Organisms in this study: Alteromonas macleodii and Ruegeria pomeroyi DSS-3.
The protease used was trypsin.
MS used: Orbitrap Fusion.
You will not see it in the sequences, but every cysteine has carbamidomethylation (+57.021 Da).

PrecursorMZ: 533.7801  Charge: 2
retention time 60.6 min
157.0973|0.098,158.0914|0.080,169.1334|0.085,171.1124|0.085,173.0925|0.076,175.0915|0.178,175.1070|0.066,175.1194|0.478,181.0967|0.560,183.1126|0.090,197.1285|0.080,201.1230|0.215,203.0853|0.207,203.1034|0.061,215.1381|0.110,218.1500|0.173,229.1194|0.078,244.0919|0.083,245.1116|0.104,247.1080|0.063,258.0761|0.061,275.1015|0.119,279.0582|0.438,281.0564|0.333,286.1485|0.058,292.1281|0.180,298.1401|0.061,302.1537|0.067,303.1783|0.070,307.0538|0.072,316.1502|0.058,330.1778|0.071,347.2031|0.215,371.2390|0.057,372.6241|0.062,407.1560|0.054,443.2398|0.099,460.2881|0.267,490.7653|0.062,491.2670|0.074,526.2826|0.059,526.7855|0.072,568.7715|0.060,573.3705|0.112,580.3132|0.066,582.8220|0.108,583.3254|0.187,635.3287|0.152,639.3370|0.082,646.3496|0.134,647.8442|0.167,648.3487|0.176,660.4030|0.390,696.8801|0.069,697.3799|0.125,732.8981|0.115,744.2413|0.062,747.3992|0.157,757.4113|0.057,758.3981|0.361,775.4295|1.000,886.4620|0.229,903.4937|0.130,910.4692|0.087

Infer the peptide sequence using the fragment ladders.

Precursor (2+) at m/z 533.7801: neutral mass 1065.546 Da.

For the y series, read from the C-terminus and start from water plus a proton (19.018):
y1 175.1194: +156.1016 = R
y3 347.2031: +172.0837 = a gap that fits A + T (order open)
y4 460.2881: +113.0850 = L/I
y5 573.3705: +113.0824 = L/I
y6 660.4030: +87.0325 = S
y7 775.4295: +115.0265 = D
y8 903.4937: +128.0642 = Q
Taking the last y ion from MH+ leaves 163.06 = Y

b series, N-terminal end first, starting from the mass of a proton (1.007):
b2 292.1281: +291.1208 = a gap that fits Q + Y (order open)
b3 407.1560: +115.0279 = D

That gives YQDSLL<172.0837>R; these steps do not settle the rest. L is written for L/I.

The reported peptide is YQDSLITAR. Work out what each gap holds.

The gap of 172.0837 is TA, calculated 172.085.
Total: 1065.545 Da calculated, 1065.546 Da from the precursor.

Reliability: 99%
Marked peaks: 158.0914 -> y1-NH3, 175.1194 -> y1, 275.1015 -> b2-NH3, 292.1281 -> b2, 298.1401 -> internal DSL-H2O, 316.1502 -> internal DSL, 330.1778 -> y3-NH3, 347.2031 -> y3, 407.1560 -> b3, 443.2398 -> y8-H2O²⁺, 460.2881 -> y4, 573.3705 -> y5, 660.4030 -> y6, 758.3981 -> y7-NH3, 775.4295 -> y7, 886.4620 -> y8-NH3, 903.4937 -> y8